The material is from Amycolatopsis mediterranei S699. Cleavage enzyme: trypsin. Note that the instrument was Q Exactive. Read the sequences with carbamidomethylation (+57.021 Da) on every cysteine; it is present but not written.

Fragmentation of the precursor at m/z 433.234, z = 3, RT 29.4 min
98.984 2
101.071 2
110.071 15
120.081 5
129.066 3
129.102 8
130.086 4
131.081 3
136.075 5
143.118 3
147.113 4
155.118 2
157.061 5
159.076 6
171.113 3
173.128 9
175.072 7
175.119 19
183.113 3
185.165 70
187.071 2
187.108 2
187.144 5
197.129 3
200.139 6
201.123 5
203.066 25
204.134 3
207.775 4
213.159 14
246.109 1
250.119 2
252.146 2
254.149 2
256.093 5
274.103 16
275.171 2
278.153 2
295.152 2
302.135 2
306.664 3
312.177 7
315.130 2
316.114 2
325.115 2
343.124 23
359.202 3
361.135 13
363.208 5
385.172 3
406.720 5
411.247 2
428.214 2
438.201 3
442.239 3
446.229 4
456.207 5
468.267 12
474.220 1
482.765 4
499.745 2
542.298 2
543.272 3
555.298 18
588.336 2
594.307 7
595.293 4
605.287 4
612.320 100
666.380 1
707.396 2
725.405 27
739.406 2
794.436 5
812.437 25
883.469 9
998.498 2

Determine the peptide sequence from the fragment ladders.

Precursor record: m/z 433.234 | charge 3+ | neutral mass 1296.680 Da.

Series: y; read from: C-terminus; start: water plus a proton (19.018):
y1 175.119: +156.101 = R
y2 312.177: +137.058 = H
y3 411.247: +99.070 = V
y4 468.267: +57.020 = G
y5 555.298: +87.031 = S
y6 612.320: +57.022 = G
y7 725.405: +113.085 = L/I
y8 812.437: +87.032 = S
y9 883.469: +71.032 = A
y10 998.498: +115.029 = D
Mass difference, last y ion to MH+: 299.19 = residues left unassigned

From these steps alone: [299.19]DASLGSGVHR. I and L are not distinguished.

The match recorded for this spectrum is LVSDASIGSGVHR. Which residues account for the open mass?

- LVS: calculated 299.185, observed 299.19
Whole peptide: calculated 1296.679 Da, measured 1296.680.

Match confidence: 99%
Fragment annotation: 175.119 y1; 312.177 y2; 411.247 y3; 468.267 y4; 555.298 y5; 278.153 y5++; 612.320 y6; 306.664 y6++; 725.405 y7; 363.208 y7++; 812.437 y8; 406.720 y8++; 883.469 y9; 442.239 y9++; 998.498 y10; 543.272 y11++; 213.159 b2; 295.152 y2-NH3; 594.307 y6-H2O; 595.293 y6-NH3; 707.396 y7-H2O; 185.165 a2; 131.081 internal-AS-CO; 143.118 internal-IG-CO; 159.076 internal-AS; 171.113 internal-IG; 173.128 internal-SI-CO; 175.072 internal-SD-CO; 183.113 internal-SI-H2O; 187.071 internal-DA; 187.108 internal-VS; 201.123 internal-SI; 203.066 internal-SD; 256.093 internal-SDA-H2O; 274.103 internal-SDA; 302.135 internal-VSD; 361.135 internal-SDAS; 110.071 immonium H